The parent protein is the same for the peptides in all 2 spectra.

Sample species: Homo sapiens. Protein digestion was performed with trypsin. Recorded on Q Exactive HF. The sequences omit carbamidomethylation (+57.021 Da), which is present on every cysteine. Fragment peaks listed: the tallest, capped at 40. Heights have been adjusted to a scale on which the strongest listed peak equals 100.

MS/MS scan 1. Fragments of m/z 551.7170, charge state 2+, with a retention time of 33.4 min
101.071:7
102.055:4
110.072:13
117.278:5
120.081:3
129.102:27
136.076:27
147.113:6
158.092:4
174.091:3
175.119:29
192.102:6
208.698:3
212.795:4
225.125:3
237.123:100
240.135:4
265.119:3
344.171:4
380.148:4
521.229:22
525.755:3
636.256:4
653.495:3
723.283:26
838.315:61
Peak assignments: 175.119 -> y1; 521.229 -> y3; 636.256 -> y4; 723.283 -> y5; 838.315 -> y6; 265.119 -> b2; 380.148 -> b3; 158.092 -> y1-NH3; 344.171 -> y2-NH3; 237.123 -> a2; 136.076 -> imm. Y
Sequence: TYDSDCWR
Assignment confidence: 0.99

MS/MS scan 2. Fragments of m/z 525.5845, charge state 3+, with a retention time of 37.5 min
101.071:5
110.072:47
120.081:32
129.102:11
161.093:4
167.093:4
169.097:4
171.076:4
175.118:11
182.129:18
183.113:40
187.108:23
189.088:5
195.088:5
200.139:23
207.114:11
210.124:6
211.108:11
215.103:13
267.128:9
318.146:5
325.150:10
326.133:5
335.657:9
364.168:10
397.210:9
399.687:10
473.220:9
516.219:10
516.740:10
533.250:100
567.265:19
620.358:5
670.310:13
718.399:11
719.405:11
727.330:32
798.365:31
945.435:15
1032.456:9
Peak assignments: 175.118 -> y1; 533.250 -> y4; 267.128 -> y4++; 670.310 -> y5; 335.657 -> y5++; 727.330 -> y6; 364.168 -> y6++; 798.365 -> y7; 399.687 -> y7++; 945.435 -> y8; 473.220 -> y8++; 1032.456 -> y9; 516.740 -> y9++; 567.265 -> y10++; 516.219 -> y4-NH3; 210.124 -> b2-H2O; 211.108 -> b2-NH3; 325.150 -> b3-H2O; 326.133 -> b3-NH3; 101.071 -> a1; 200.139 -> a2; 161.093 -> int(TS-CO); 167.093 -> int(GH-CO); 171.076 -> int(TS-H2O); 187.108 -> int(VD-CO); 189.088 -> int(TS); 195.088 -> int(GH); 215.103 -> int(VD); 110.072 -> imm. H; 120.081 -> imm. F
Sequence: QVDVTSFAGHPCTR
Assignment confidence: 0.99

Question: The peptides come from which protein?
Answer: Agrin (AGRN, O00468).